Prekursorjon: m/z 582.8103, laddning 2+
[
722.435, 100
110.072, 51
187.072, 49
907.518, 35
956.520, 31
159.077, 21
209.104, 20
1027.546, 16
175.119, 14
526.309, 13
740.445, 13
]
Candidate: DAAGGAPVTLHR 90%
Modifications: none | Chemical formula: C49H81N17O16 | Calculated mass: 1163.6047 Da | Error: +1.1 ppm | Share of listed intensity explained: 78% | Bonds covered: 5 of 11 | From protein: PF03932 family protein CutC (cutC, A0AAJ5VAC6) | Precursor neutral mass: 1163.606 Da
Fragment ions:
mz,ion
175.12,y1
526.31,y4
722.44,y6
907.52,y9
187.07,b2
159.08,a2
110.07,immonium H

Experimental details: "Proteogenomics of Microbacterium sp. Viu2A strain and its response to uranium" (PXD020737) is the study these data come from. The biological source of the sample is Microbacterium sp. Sample details: strain: Viu2A. Proteins were cut into peptides with trypsin. Note that the instrument was Q Exactive HF.